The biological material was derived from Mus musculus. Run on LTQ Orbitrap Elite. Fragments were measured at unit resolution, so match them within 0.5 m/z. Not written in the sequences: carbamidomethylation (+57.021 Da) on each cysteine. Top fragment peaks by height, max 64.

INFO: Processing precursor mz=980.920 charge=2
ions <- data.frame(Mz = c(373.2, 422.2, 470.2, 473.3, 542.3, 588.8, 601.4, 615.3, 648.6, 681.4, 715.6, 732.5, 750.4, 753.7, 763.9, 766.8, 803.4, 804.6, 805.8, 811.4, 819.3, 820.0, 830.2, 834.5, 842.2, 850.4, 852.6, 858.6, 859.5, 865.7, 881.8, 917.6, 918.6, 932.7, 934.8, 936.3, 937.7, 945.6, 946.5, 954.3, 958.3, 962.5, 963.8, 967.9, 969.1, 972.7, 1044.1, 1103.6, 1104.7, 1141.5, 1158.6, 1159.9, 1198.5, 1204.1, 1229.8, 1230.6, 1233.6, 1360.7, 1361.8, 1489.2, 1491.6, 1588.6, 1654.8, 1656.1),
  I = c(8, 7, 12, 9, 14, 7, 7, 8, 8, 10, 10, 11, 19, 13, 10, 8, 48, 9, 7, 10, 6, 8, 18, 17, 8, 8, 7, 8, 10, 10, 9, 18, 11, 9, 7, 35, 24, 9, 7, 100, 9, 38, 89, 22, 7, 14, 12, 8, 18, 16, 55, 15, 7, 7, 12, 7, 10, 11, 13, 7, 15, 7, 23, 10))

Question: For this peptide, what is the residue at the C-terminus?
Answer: That is lysine (K).

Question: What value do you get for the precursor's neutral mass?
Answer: Taking the proton mass 1.00728 off the m/z and then multiplying by 2 gives 1959.825 Da.

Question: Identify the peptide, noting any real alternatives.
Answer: RSENKNEGQDAMMYCK
Chance of being right: 0.99

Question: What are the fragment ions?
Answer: y4 (601.4), y5 (732.5), y6 (803.4), y9 (1103.6), y13 (1588.6), y14++ (859.5), b3 (373.2), b5 (615.3), b7 (858.6), b10 (1158.6), b11 (1229.8), b12 (1360.7), b13 (1491.6), b14 (1654.8), b10-NH3 (1141.5), y3 or b4-NH3 (470.2), b11 M+1 (1230.6)

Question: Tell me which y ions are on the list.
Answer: y4, y5, y6, y9, y13 and y14.

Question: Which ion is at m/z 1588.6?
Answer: The peak at m/z 1588.6 comes from y13, that is, the last 13 residues (NKNEGQDAMMYCK), charge 1+.

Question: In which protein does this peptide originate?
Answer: Neuroplastin (Nptn, P97300), residues 244 to 259.

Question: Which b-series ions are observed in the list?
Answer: b3, b5, b7, b10, b11, b12, b13 and b14.